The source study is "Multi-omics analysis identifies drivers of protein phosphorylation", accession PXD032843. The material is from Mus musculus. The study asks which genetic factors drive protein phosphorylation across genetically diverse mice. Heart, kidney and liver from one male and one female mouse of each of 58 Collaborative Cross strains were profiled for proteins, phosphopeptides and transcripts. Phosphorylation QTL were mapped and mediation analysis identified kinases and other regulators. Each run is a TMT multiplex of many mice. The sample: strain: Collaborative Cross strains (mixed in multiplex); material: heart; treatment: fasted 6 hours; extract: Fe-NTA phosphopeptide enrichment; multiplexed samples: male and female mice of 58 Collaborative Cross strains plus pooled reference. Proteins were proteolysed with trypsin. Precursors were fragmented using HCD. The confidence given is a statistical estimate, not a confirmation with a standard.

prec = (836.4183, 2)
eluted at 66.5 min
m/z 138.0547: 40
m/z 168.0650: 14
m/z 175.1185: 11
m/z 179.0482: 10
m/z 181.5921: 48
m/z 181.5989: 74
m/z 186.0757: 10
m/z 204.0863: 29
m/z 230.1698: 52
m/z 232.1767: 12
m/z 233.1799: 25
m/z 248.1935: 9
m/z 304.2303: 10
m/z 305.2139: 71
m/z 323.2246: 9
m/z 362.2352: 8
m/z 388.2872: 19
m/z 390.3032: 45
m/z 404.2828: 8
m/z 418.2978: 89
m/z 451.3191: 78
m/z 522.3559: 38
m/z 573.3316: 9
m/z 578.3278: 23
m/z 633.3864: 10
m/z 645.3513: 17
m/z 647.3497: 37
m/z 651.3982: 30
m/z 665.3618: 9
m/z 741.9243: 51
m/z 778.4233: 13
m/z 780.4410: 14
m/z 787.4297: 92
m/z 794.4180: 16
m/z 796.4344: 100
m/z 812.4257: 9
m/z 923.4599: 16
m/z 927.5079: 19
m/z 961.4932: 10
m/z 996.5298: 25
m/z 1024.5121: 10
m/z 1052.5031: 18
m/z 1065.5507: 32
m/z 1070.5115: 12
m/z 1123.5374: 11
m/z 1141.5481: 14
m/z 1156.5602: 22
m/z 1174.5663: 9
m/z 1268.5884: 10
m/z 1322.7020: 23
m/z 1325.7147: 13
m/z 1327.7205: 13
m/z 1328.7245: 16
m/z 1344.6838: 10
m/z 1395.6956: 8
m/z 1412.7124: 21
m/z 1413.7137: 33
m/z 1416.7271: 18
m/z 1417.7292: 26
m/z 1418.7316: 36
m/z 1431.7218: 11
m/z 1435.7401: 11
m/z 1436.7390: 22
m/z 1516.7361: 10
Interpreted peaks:
| m/z | ion |
|---|---|
| 451.3191 | y1 +K[TMTpro] |
| 522.3559 | y2 +A |
| 651.3982 | y3 +E |
| 780.4410 | y4 +E |
| 927.5079 | y5 +F |
| 418.2978 | b1 +[TMTpro]-I |
| 578.3278 | b2 +C[Carbamidomethyl] |
| 633.3864 | y3-H2O |
| 996.5298 | y6-H3PO4 |
| 1156.5602 | y7-H3PO4 |
| 647.3497 | b3-H3PO4 |
| 794.4180 | b4-H3PO4 |
| 923.4599 | b5-H3PO4 |
| 1052.5031 | b6-H3PO4 |
| 1123.5374 | b7-H3PO4 |
| 390.3032 | a1 |
| 787.4297 | p-H3PO4 2+ |
| 305.2139 | intact tag |
First choice: [TMTpro]-IC[Carbamidomethyl]S[Phospho]FEEAK[TMTpro]
Estimated confidence: 0.99
Formula: C58[13C]14H117N12[15N]4O24PS
Mass error: -0.9 ppm
Bond coverage: 7 of 7
Species: Mus musculus
Precursor neutral mass: 1670.822 Da